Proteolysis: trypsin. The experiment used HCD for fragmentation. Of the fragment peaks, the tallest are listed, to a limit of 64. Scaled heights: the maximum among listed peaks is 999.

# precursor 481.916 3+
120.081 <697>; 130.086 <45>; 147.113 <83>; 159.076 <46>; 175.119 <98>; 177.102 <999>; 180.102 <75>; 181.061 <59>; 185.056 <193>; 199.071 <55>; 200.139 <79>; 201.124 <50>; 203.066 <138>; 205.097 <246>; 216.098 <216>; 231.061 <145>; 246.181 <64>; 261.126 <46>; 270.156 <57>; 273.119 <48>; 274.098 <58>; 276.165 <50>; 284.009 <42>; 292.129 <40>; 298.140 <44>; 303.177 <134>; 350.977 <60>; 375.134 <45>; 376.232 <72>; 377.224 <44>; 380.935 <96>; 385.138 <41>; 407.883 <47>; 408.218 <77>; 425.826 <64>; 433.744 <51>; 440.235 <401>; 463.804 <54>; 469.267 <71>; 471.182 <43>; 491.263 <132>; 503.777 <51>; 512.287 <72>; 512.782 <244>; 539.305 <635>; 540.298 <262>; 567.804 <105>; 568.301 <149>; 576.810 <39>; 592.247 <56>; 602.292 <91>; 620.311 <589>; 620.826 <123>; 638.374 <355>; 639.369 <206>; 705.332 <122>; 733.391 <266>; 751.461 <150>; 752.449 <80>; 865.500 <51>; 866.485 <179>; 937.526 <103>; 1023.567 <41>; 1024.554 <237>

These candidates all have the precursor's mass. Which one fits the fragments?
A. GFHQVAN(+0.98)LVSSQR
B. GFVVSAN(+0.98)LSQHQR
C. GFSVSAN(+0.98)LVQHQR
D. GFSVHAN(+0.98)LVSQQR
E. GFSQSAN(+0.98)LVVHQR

Answer E: GFSQSAN(+0.98)LVVHQR. Totals of matched b and y ions: 3 for A, 5 for B, 7 for C, 5 for D and 17 for E.

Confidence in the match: firm, 99%
Labelled peaks: 175.119 [y1], 303.177 [y2], 440.235 [y3], 539.305 [y4], 270.156 [y4++], 638.374 [y5], 751.461 [y6], 376.232 [y6++], 866.485 [y7], 433.744 [y7++], 937.526 [y8], 469.267 [y8++], 1024.554 [y9], 512.782 [y9++], 576.810 [y10++], 205.097 [b2], 292.129 [b3], 503.777 [y9-H2O++], 567.804 [y10-H2O++], 568.301 [y10-NH3++], 177.102 [a2], 159.076 [SA internal], 216.098 [SQ internal], 120.081 [imm F]